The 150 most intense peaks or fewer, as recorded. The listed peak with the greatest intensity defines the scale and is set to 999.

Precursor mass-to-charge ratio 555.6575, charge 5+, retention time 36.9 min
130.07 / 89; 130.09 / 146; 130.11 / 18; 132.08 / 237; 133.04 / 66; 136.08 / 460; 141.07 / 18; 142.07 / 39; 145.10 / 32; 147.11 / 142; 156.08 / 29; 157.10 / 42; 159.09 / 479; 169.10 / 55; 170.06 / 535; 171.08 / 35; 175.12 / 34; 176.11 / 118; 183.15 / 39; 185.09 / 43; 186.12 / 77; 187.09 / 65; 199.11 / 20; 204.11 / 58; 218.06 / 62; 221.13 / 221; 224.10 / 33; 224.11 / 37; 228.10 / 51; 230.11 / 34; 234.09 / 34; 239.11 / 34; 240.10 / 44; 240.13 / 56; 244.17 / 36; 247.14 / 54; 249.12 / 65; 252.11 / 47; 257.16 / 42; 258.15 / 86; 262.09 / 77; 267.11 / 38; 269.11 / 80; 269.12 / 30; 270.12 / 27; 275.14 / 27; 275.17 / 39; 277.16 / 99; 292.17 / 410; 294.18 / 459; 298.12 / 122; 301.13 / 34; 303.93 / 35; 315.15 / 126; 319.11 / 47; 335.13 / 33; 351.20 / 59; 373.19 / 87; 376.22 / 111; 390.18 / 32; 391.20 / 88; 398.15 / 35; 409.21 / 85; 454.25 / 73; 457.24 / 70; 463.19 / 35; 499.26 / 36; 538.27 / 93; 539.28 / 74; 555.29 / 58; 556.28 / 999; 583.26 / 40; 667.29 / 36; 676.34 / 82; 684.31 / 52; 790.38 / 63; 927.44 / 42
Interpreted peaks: 147.11 is y1 +K | 275.17 is y2 +Q | 376.22 is y3 +T | 539.28 is y4 +Y | 676.34 is y5 +H | 790.38 is y6 +N | 927.44 is y7 +H | 315.15 is b2 +WQ | 130.09 is y1-17 | 257.16 is y2-18 | 258.15 is y2-17 | 298.12 is b2-17 | 583.26 is b5-18 | 684.31 is b6-18 | 319.11 is TC[+57.0215]G internal | 398.15 is MHE internal | 133.04 is Imm-C(cam) | 136.08 is Imm-Y | 159.09 is Imm-W
Possible identities:
1. WQQGTTFTC[+57.0215]GVMHEALHNHYTQK (0.90)
PTMs: carbamidomethylation on C9
Error: +0.8 ppm
Intensity explained: 29%
Neutral mass: 2773.251 Da
Stretches of unproven order: W1-Q2, Q3-L16

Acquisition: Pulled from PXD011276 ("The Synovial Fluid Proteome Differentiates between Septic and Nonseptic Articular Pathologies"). Sample from Equus caballus. Conditions of this sample: material: synovial fluid; health: osteochondrosis; extract: ProteoMiner low-abundance protein enrichment, on-bead tryptic digest. Protease used: trypsin. Mass spectrometer used: Q Exactive.